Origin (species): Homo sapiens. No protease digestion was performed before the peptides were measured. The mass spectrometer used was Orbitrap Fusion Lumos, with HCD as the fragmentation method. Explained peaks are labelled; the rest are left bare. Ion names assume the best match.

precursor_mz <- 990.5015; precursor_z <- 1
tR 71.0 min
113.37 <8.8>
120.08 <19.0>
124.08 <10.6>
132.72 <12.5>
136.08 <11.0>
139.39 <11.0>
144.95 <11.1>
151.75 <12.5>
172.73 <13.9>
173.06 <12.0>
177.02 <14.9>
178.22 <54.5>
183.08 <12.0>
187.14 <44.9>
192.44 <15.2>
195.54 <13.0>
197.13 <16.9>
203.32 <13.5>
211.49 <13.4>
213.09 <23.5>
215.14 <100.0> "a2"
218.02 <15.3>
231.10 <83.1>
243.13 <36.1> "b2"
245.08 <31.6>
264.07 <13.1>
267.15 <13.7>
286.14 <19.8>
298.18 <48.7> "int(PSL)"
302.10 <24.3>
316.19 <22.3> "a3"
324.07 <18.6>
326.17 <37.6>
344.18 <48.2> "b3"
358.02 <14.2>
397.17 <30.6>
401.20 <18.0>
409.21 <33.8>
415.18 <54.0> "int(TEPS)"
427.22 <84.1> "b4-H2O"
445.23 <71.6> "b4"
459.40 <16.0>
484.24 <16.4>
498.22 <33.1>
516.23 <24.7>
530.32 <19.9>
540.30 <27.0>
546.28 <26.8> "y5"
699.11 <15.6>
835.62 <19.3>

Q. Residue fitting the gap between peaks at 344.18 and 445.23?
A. They sit 101.05 apart, and that matches threonine (T) (residue mass 101.05).

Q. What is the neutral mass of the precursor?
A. 989.494 Da = 1 × (m/z − 1.00728).

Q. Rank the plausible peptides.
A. ELTTEPSLT
Probability correct: 85%
Lower-ranked matches: other (prob. 15%)